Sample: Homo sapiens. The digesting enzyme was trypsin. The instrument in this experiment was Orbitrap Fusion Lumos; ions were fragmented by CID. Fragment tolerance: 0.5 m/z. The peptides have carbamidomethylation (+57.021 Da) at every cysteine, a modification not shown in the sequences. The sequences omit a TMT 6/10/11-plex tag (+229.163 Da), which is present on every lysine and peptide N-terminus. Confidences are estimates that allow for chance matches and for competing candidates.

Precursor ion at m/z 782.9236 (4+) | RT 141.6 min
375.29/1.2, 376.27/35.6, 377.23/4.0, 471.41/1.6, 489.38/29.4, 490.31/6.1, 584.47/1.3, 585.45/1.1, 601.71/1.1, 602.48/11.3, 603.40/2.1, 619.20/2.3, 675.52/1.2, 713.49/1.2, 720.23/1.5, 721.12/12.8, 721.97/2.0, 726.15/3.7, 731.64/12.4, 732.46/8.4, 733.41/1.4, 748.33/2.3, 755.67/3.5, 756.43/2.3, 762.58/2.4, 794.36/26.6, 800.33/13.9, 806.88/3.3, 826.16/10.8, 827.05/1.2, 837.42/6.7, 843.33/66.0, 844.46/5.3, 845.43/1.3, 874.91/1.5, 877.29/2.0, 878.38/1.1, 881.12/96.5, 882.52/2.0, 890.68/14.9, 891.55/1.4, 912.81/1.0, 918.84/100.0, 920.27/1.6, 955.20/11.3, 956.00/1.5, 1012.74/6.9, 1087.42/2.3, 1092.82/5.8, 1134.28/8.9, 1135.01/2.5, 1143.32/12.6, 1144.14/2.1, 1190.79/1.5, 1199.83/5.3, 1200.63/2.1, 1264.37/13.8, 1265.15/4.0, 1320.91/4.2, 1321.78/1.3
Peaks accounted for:
- 376.27: y1
- 377.23: y1 isotope
- 489.38: y2
- 490.31: y2 isotope
- 602.48: y3
- 603.40: y3 isotope
- 721.12: b10^2
- 731.64: y4
- 826.16: b12^2
- 890.68: b13^2
- 955.20: b14^2
- 1012.74: b15^2
- 1092.82: b16^2
- 1134.28: b17-18^2
- 1143.32: b17^2
- 1199.83: b18^2
- 1264.37: b19^2
- 1320.91: b20^2
Top candidate: VNNVVWDLDRPLEEDCTLELLK
Assignment confidence: secure, 99%
Calculated monoisotopic mass: 3127.6629 Da
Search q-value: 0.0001
Protein match: Threonine--tRNA ligase 1, cytoplasmic (TARS1, P26639)
Neutral mass: 3127.665 Da
Order taken from the database: V1-R10, P11-L12